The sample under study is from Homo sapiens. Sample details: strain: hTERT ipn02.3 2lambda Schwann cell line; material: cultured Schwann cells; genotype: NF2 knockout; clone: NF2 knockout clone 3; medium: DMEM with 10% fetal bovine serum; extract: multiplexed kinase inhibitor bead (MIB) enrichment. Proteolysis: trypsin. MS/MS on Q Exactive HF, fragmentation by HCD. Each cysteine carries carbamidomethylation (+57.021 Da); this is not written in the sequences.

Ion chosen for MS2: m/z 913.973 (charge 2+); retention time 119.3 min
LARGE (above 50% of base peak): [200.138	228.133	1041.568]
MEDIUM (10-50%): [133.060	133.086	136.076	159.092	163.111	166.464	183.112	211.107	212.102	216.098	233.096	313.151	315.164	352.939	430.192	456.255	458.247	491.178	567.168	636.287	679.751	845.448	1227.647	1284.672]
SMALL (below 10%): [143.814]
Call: NLSDIGWPVFEIPSPR
Confidence in the match: 99%
Competing matches: nothing close
PTMs: none
Calculated monoisotopic mass: 1825.9363 Da
Share of listed intensity explained: 59%
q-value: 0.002
Organism: Homo sapiens
Precursor neutral mass: 1825.931 Da
Order not fixed by the main ion series: N1-L2, P8-V9, F10-I12, P13-R16
Peak annotations: y4 = 456.255, y7 = 845.448, y9 = 1041.568, y10 = 1227.647, y11 = 1284.672, b2 = 228.133, b3 = 315.164, b4 = 430.192, b2-NH3 = 211.107, a2 = 200.138, imm W = 159.092